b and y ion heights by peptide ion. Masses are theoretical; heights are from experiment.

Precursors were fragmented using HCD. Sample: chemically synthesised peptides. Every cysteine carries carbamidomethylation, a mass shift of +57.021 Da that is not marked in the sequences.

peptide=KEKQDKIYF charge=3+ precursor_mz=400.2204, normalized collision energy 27
(166.086 100) [y1]
(193.624 1) [b3++]
(258.145 4) [b2]
(329.150 19) [y2]
(379.214 40) [b6++]
(386.240 3) [b3]
(435.756 18) [b7++]
(442.234 1) [y3]
(471.258 3) [y7++]
(514.298 1) [b4]
(517.287 30) [b8++]
(535.779 11) [y8++]
(570.329 3) [y4]
(629.325 7) [b5]
(685.356 5) [y5]
(757.420 5) [b6]
(813.414 1) [y6]
(870.504 4) [b7]

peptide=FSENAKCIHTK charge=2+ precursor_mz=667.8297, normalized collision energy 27
(147.113 24) [y1]
(235.108 35) [b2]
(248.160 100) [y2]
(385.219 44) [y3]
(486.258 43) [y8++]
(498.303 21) [y4]
(544.253 40) [b9++]
(549.230 27) [b5]
(550.779 65) [y9++]
(594.296 70) [y10++]
(594.777 73) [b10++]
(658.334 97) [y5]
(786.429 51) [y6]
(857.466 50) [y7]
(971.509 37) [y8]
(1087.499 65) [b9]
(1100.552 31) [y9]

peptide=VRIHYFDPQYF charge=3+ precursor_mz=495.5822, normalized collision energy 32
(166.086 82) [y1]
(253.664 3) [b4++]
(256.177 4) [b2]
(329.150 14) [y2]
(335.195 8) [b5++]
(408.729 4) [b6++]
(466.243 100) [b7++]
(506.320 24) [b4]
(514.769 11) [b8++]
(578.799 10) [b9++]
(669.383 13) [b5]
(816.452 15) [b6]
(931.478 72) [b7]
(1028.531 4) [b8]
(1156.590 6) [b9]

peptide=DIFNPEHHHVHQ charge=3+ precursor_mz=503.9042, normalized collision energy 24
(147.076 3) [y1]
(229.118 14) [b2]
(260.635 1) [y4++]
(284.135 3) [y2]
(329.164 1) [y5++]
(376.187 2) [b3]
(383.204 1) [y3]
(397.694 1) [y6++]
(462.215 1) [y7++]
(490.230 1) [b4]
(495.725 1) [b8++]
(510.742 26) [y8++]
(520.263 1) [y4]
(564.255 1) [b9++]
(567.763 18) [y9++]
(613.789 1) [b10++]
(641.297 100) [y10++]
(657.322 1) [y5]
(682.318 3) [b11++]
(794.380 1) [y6]
(1020.476 1) [y8]

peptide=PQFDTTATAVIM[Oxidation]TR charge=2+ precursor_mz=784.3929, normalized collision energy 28
(175.119 4) [y1]
(226.119 100) [b2]
(276.167 2) [y2]
(373.187 22) [b3]
(423.202 9) [y3]
(488.214 34) [b4]
(536.286 18) [y4]
(589.262 8) [b5]
(635.354 15) [y5]
(690.309 5) [b6]
(706.392 20) [y6]
(735.867 5) [y13++]
(761.346 9) [b7]
(807.439 34) [y7]
(862.394 4) [b8]
(878.476 29) [y8]
(933.431 4) [b9]
(979.524 28) [y9]
(1032.500 6) [b10]
(1080.572 21) [y10]
(1145.584 2) [b11]
(1195.599 27) [y11]
(1342.667 56) [y12]
(1470.726 1) [y13]

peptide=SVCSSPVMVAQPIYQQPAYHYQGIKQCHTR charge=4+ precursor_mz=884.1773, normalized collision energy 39
(175.119 71) [y1]
(187.108 67) [b2]
(207.116 10) [y3++]
(276.167 28) [y2]
(347.138 51) [b3]
(413.226 24) [y3]
(434.170 12) [b4]
(521.202 12) [b5]
(573.256 47) [y4]
(645.822 20) [y10++]
(701.315 52) [y5]
(714.352 54) [y11++]
(717.324 39) [b7]
(795.883 16) [y12++]
(829.410 56) [y6]
(831.402 16) [y13++]
(848.364 21) [b8]
(879.928 100) [y14++]
(999.515 91) [y8]
(1089.519 33) [y17++]
(1127.574 95) [y9]
(1194.587 31) [y19++]
(1290.637 90) [y10]
(1427.696 65) [y11]
(1590.759 16) [y12]
(1758.849 57) [y14]

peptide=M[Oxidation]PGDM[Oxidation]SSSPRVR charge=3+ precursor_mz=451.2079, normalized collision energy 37
(175.119 53) [y1]
(245.095 11) [b2]
(264.174 24) [y4++]
(274.187 13) [y2]
(302.117 2) [b3]
(307.690 25) [y5++]
(351.206 50) [y6++]
(394.722 100) [y7++]
(417.144 5) [b4]
(468.240 43) [y8++]
(525.753 28) [y9++]
(527.341 13) [y4]
(554.264 56) [y10++]
(602.791 19) [y11++]
(614.373 7) [y5]
(701.405 7) [y6]
(788.437 8) [y7]

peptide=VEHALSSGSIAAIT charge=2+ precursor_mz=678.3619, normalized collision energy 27
(120.066 4) [y1]
(229.118 1) [b2]
(233.150 33) [y2]
(304.187 3) [y3]
(366.177 4) [b3]
(375.224 2) [y4]
(391.196 1) [b8++]
(434.712 7) [b9++]
(437.214 7) [b4]
(491.254 35) [b10++]
(526.772 100) [b11++]
(550.298 13) [b5]
(562.291 55) [b12++]
(618.833 5) [b13++]
(637.330 6) [b6]
(724.362 2) [b7]
(781.384 3) [b8]
(806.425 1) [y9]
(868.416 24) [b9]
(981.500 11) [b10]
(1052.537 27) [b11]
(1123.574 77) [b12]
(1236.658 1) [b13]

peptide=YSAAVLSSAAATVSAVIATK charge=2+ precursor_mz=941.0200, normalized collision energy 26
(147.113 4) [y1]
(248.160 8) [y2]
(251.103 2) [b2]
(319.198 22) [y3]
(322.140 10) [b3]
(393.177 37) [b4]
(432.282 22) [y4]
(492.245 47) [b5]
(531.350 8) [y5]
(602.387 12) [y6]
(605.329 32) [b6]
(689.419 31) [y7]
(692.361 10) [b7]
(695.401 2) [y15++]
(779.393 7) [b8]
(788.488 22) [y8]
(850.430 11) [b9]
(889.535 43) [y9]
(921.468 17) [b10]
(960.572 64) [y10]
(992.505 10) [b11]
(1031.609 91) [y11]
(1093.552 4) [b12]
(1102.647 54) [y12]
(1189.679 58) [y13]
(1276.711 100) [y14]
(1389.795 81) [y15]
(1488.863 16) [y16]

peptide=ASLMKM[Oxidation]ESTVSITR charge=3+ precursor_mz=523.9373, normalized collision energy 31
(159.076 12) [b2]
(175.119 8) [y1]
(238.645 2) [y4++]
(272.160 5) [b3]
(276.167 10) [y2]
(288.179 2) [y5++]
(338.703 1) [y6++]
(339.669 1) [b6++]
(389.251 13) [y3]
(403.201 3) [b4]
(404.191 3) [b7++]
(447.707 2) [b8++]
(476.283 100) [y4]
(520.258 2) [y9++]
(531.296 2) [b5]
(575.351 35) [y5]
(584.306 13) [y10++]
(649.826 15) [y11++]
(676.399 21) [y6]
(678.331 2) [b6]
(706.368 10) [y12++]
(749.884 6) [y13++]
(763.431 7) [y7]
(807.374 8) [b7]
(892.473 5) [y8]
(894.406 3) [b8]
(995.454 5) [b9]
(1039.509 6) [y9]
(1167.604 1) [y10]